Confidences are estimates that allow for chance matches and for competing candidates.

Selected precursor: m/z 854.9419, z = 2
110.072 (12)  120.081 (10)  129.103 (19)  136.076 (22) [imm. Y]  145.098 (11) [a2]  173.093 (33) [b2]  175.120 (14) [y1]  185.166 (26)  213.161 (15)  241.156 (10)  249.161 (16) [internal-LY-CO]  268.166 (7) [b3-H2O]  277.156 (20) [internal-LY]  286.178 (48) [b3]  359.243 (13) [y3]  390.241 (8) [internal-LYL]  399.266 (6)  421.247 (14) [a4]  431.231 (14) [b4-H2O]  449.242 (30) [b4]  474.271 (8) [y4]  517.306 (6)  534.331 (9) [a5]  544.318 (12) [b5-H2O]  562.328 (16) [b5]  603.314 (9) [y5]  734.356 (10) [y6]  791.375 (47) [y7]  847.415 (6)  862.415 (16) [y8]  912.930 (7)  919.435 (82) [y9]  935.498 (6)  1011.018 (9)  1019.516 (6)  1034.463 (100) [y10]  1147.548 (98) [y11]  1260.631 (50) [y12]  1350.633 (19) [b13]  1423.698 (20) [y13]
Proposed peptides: {"TALYLLDGAGMEDALR": "99%"}
Elemental formula: C74H121N19O25S
Explained intensity: 85%
Backbone bonds with an ion: 13 of 15
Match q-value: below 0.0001
Protein match: ADP-ribosylglycohydrolase family protein (DVU_3282, Q725Z2)
Protein positions: 171-186
Organism: Nitratidesulfovibrio vulgaris
Neutral mass: 1707.869 Da
Order not shown by the fragments: T1-A2, A14-L15

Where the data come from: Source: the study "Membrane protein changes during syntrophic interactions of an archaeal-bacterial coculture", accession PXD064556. Species in the dataset: Nitratidesulfovibrio vulgaris str. Hildenborough and Methanococcus maripaludis S2. Proteins were subjected to digestion with trypsin. Instrument: Orbitrap Exploris 480, HCD.